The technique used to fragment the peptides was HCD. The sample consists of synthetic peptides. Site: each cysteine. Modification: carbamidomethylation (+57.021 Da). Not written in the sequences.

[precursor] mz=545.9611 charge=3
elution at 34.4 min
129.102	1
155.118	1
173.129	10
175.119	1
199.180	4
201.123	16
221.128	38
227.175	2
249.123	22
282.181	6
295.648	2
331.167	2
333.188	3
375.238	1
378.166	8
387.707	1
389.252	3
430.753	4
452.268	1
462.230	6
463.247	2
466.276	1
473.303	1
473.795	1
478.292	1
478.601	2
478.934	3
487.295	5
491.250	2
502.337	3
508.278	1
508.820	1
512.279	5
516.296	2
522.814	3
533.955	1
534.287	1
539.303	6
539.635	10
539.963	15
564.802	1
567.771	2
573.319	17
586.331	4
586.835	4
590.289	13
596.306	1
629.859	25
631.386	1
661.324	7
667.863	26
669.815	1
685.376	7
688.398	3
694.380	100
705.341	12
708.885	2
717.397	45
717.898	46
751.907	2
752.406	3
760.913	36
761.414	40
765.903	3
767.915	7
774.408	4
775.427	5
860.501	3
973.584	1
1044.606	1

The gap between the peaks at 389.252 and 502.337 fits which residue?
The residue matching the gap of 113.085 is leucine or isoleucine (L/I), residue mass 113.084.

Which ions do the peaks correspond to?
y1 175.119; a2 221.128; b2 249.123; b3 378.166; y3 389.252; y8++ 452.268; b4 491.250; y4 502.337; y13+++ 512.279; y9++ 516.296; p-H2O+++ 539.963; y10-NH3++ 564.802; b10++ 567.771; y10++ 573.319; y11++ 629.859; y12-H2O++ 685.376; y6 688.398; y12++ 694.380; y13++ 767.915; y7 775.427

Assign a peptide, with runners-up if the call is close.
TFEINQKSGEITLR
Confidence in the match: 0.99
Other possibilities: -